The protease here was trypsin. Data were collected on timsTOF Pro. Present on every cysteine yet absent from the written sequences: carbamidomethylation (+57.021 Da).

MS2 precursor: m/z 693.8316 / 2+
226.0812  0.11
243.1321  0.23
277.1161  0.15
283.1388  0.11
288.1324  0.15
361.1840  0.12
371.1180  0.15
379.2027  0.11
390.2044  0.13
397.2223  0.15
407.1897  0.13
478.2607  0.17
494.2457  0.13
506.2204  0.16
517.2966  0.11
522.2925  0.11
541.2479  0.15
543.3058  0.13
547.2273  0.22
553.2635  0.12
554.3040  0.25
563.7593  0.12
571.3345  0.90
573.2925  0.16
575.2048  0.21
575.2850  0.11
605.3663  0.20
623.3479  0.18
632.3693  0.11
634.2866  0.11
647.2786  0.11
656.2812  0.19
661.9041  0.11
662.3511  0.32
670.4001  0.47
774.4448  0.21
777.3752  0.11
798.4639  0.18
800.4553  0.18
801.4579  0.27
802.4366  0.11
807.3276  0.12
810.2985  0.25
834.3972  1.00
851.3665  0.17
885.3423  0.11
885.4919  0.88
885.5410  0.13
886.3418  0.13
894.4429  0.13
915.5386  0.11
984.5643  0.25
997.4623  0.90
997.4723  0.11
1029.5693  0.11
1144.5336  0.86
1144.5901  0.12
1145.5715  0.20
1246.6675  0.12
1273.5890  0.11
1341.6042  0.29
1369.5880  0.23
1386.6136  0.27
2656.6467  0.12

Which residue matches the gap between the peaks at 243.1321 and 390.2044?
The observed gap, 147.0723, agrees with the residue mass of phenylalanine (F), 147.0684.

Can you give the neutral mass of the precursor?
First m/z − 1.00728, then × 2: 1385.649 Da.

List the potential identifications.
* IEFYGDDTWLK [almost certain]

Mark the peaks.
y7 834.3972
y8 997.4623
y9 1144.5336
y5 662.3511
b2 243.1321
b3 390.2044
y9-H2O++ 563.7593
b4 553.2635
y6 777.3752
y10 1273.5890

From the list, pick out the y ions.
y5, y6, y7, y8, y9 and y10.